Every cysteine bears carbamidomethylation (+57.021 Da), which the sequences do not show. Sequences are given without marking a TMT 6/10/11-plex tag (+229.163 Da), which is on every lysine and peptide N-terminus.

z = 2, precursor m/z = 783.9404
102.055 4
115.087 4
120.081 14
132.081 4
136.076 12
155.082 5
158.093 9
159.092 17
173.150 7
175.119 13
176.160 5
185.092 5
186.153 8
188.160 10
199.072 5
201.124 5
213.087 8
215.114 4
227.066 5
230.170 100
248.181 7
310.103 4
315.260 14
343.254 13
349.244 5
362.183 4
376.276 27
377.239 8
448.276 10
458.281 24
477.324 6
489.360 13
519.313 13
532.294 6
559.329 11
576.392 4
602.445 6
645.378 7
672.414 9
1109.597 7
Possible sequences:
1. IDTILNTSTFGR 0.90
Chemical formula: C66[13C]4H116N17[15N]O22
Error: +3.0 ppm
Share of listed intensity explained: 50%
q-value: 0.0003
From protein: Hypothetical chloroplast RF80 (ycf80, Q4G389)
Precursor neutral mass: 1565.866 Da
Residues whose order the peaks leave open: L5-G11
Peak labels: 120.081 = imm. F, 158.093 = y1-NH3, 175.119 = y1, 215.114 = y2-NH3, 230.170 = intact tag, 315.260 = a1, 343.254 = b1, 362.183 = y3-NH3, 458.281 = b2, 559.329 = b3, 672.414 = b4, 1109.597 = y10

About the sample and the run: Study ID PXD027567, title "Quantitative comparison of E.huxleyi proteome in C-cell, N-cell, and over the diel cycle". Sample species: Emiliania huxleyi. Proteins were digested with trypsin. Precursors were fragmented using HCD; instrument: Q Exactive HF.